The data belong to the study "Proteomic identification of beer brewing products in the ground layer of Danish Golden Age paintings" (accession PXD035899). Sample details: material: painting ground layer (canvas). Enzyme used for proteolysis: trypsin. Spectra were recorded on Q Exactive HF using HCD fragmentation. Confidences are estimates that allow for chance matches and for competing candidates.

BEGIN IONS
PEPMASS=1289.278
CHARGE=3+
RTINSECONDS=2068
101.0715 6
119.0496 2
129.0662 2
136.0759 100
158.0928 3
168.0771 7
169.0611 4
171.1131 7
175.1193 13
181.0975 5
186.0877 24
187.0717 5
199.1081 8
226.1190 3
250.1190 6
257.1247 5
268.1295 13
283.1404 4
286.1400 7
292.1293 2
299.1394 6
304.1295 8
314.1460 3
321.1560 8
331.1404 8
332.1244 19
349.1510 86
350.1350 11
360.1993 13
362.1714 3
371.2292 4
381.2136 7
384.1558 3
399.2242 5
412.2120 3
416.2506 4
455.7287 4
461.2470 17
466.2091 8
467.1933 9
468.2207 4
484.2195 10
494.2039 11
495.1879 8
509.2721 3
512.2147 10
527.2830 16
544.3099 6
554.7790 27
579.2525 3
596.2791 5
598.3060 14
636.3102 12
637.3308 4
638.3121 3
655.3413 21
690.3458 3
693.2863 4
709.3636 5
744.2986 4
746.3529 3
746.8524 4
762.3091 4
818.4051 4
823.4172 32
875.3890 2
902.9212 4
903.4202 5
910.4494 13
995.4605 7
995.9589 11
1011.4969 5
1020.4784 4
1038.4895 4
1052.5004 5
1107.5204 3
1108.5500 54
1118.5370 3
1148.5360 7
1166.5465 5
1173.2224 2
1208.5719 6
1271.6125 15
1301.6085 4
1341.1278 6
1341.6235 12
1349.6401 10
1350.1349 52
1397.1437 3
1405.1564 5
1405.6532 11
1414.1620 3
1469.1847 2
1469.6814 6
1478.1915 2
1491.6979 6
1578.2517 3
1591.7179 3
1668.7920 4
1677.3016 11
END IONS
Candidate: QGYYPTSLQQPGQGQQIGQGQ(deam)QGYYPTSPQHTGQR isolated at M+1
Conf.: strong, 90%
Share of listed intensity explained: 85%
Cleavages seen: 21 of 34
Measured neutral mass: 3864.812 Da (M+1 peak)
Peak identities:
  101.0715 a(1)
  136.0759 Y immonium
  158.0928 a(2)
  168.0771 b(2)-H2O
  169.0611 b(2)-NH3
  171.1131 internal IG
  175.1193 y(1)
  181.0975 internal PT-H2O
  186.0877 b(2)
  187.0717 internal GQ(deam)
  199.1081 internal PT
  226.1190 internal QP
  257.1247 internal QQ
  268.1295 internal PTS-H2O
  283.1404 internal QPG
  286.1400 internal PTS
  314.1460 internal QGQ
  321.1560 a(3)
  331.1404 b(3)-H2O
  332.1244 b(3)-NH3
  349.1510 b(3)
  360.1993 y(3)
  362.1714 internal YPT
  384.1558 internal GYY
  399.2242 internal PTSL
  412.2120 y(7)++
  455.7287 y(8)++
  461.2470 y(4)
  468.2207 internal PGQGQ
  484.2195 a(4)
  494.2039 b(4)-H2O
  495.1879 b(4)-NH3
  512.2147 b(4)
  527.2830 internal PTSLQ
  554.7790 y(10)++
  596.2791 internal PGQGQQ
  598.3060 y(5)
  636.3102 y(11)++
  655.3413 internal PTSLQQ
  693.2863 b(6)-NH3
  746.3529 y(13)++
  746.8524 y(13)++ isotope
  823.4172 y(7)
  903.4202 y(16)++
  910.4494 y(8)
  995.9589 y(18)++
  1011.4969 y(9)
  1020.4784 b(9)-H2O
  1038.4895 b(9)
  1052.5004 y(19)++
  1107.5204 y(20)-H2O++
  1108.5500 y(10)
  1148.5360 b(10)-H2O
  1166.5465 b(10)
  1271.6125 y(11)
  1301.6085 y(24)++
  1341.1278 y(25)-H2O++
  1341.6235 y(25)-NH3++
  1350.1349 y(25)++
  1405.1564 y(26)-H2O++
  1405.6532 y(26)-NH3++
  1414.1620 y(26)++
  1469.1847 y(27)-H2O++
  1469.6814 y(27)-NH3++
  1478.1915 y(27)++
  1491.6979 y(13)
  1578.2517 y(29)++
  1668.7920 y(31)-NH3++
  1677.3016 y(31)++